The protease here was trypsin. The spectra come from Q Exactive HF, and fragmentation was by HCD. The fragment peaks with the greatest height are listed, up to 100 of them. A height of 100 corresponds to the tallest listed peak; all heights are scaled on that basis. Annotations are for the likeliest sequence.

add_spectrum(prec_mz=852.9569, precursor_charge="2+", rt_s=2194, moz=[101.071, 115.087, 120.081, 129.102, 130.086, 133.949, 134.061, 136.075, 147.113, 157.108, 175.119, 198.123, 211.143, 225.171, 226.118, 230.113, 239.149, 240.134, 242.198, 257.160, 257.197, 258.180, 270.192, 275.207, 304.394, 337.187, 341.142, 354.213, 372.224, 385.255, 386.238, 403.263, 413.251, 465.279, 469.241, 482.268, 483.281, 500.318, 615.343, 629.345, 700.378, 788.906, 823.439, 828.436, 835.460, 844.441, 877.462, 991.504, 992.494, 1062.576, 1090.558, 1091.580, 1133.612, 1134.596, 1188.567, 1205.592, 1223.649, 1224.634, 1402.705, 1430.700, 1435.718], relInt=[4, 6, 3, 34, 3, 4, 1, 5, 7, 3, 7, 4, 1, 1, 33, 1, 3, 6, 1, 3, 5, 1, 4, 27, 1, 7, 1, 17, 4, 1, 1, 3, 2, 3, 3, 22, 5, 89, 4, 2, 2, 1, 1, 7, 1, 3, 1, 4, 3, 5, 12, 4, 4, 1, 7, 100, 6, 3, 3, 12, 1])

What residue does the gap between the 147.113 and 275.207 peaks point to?
Between the peaks lies a gap of 128.094, matching lysine (K), for which the residue mass is 128.095.

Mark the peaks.
mz,ion
147.113,y1 +K
275.207,y2 +K
403.263,y3 +Q
500.318,y4 +P
615.343,y5 +D
877.462,y7 +YV
1223.649,y10 +FAQ
1435.718,y12 +PD
270.192,b2 +RL
482.268,b4 +PD
629.345,b5 +F
700.378,b6 +A
828.436,b7 +Q
991.504,b8 +Y
1090.558,b9 +V
1205.592,b10 +D
1430.700,b12 +PQ
129.102,y1-H2O
130.086,y1-NH3
257.197,y2-H2O
258.180,y2-NH3
385.255,y3-H2O
386.238,y3-NH3
1188.567,b10-NH3
242.198,a2
1062.576,a9
1402.705,a12
844.441,p-NH3^2
198.123,internal PQ-CO
211.143,internal LP
226.118,internal PQ
257.160,internal QK
341.142,internal DPQ
354.213,internal PQK
469.241,internal DPQK
101.071,imm. Q
120.081,imm. F
136.075,imm. Y

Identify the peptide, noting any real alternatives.
RLPDFAQYVDPQKK, 99%

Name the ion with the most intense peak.
The peak at m/z 1205.592 is assigned to b10, which represents the first 10 residues (RLPDFAQYVD), charge 1+.

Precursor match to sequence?
The calculated m/z is 852.9570, so the error is -0.2 ppm.

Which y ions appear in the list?
y1, y2, y3, y4, y5, y7, y10 and y12.

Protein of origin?
Phosphoribulokinase, chloroplastic (PCOR1329_LOCUS14965, A0ABN9QVW8, Prorocentrum cordatum), residues 1068 to 1081; number of other genes with the same peptide: 1.